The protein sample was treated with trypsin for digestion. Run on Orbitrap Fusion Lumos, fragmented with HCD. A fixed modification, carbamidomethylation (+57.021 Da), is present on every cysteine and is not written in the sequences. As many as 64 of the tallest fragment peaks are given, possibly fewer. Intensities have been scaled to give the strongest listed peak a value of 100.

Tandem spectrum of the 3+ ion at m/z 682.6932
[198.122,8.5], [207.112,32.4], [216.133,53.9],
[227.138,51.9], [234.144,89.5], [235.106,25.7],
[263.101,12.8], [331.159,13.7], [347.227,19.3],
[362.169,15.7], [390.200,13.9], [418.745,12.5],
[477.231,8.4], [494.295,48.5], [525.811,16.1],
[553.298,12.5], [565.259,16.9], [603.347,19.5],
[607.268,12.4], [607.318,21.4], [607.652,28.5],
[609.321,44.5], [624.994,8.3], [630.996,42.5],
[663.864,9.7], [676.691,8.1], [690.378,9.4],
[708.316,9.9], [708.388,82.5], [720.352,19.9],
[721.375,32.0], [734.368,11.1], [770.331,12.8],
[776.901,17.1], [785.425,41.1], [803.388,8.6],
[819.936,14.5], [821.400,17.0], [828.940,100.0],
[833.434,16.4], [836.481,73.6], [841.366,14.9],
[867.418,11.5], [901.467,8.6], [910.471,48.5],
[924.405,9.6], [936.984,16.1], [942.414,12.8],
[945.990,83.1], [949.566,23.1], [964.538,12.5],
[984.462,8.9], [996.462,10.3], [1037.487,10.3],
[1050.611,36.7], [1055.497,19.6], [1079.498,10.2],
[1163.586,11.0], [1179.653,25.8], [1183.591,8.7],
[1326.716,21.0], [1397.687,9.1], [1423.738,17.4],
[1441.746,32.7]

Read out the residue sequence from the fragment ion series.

The precursor sits at m/z 682.6932 with charge 3+, so the neutral mass is 2045.058 Da.

Reading from the C-terminal end, the y series starts at water plus a proton (19.018):
y2 234.144: +215.126 = a mass that would fit K + S
y3 347.227: +113.083 = L/I
y4 494.295: +147.068 = F
y5 609.321: +115.026 = D
y6 708.388: +99.067 = V
y7 836.481: +128.093 = K
y8 949.566: +113.085 = L/I
y9 1050.611: +101.045 = T
y10 1179.653: +129.042 = E
y11 1326.716: +147.063 = F
y12 1441.746: +115.030 = D
Remainder from the last y ion to MH+: 604.32 = an open gap

b-ion series, N-terminus onward, starting at 1.007 (a proton):
b? 227.138: +226.131 = an open gap
b? 390.200: +163.062 = Y
b? 477.231: +87.031 = S
b? 720.352: +243.121 = a mass that would fit D + K, or R + S
b? 867.418: +147.066 = F
b? 996.462: +129.044 = E

Joining the ladders at b 477.231 and y 1441.746: 128.10 = K

From these steps alone: [gap 226.131]YSKDFETLKVDFL[gap 215.126]. I and L are not distinguished.

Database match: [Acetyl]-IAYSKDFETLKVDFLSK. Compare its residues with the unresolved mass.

226.131 Da is [Acetyl]-IA, whose residues add up to 226.132.
215.126 Da is SK, whose residues add up to 215.127.
The whole peptide comes to 2045.072 Da, against 2045.058 measured.

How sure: highly likely
Interpreted peaks:
234.144 y2
347.227 y3
494.295 y4
609.321 y5
708.388 y6
836.481 y7
418.745 y7++
949.566 y8
1050.611 y9
525.811 y9++
1179.653 y10
1326.716 y11
663.864 y11++
1441.746 y12
721.375 y12++
785.425 y13++
828.940 y14++
910.471 y15++
607.318 y15+++
945.990 y16++
630.996 y16+++
227.138 b2
390.200 b3
477.231 b4
720.352 b6
867.418 b7
996.462 b8
776.901 b13++
216.133 y2-H2O
690.378 y6-H2O
1423.738 y12-H2O
819.936 y14-H2O++
901.467 y15-H2O++
936.984 y16-H2O++
1079.498 b9-H2O
676.691 precursor-H2O+++
207.112 int. AY-CO
235.106 int. AY
263.101 int. DF
331.159 int. SKD
362.169 int. VDF
607.652 y15+++ M+1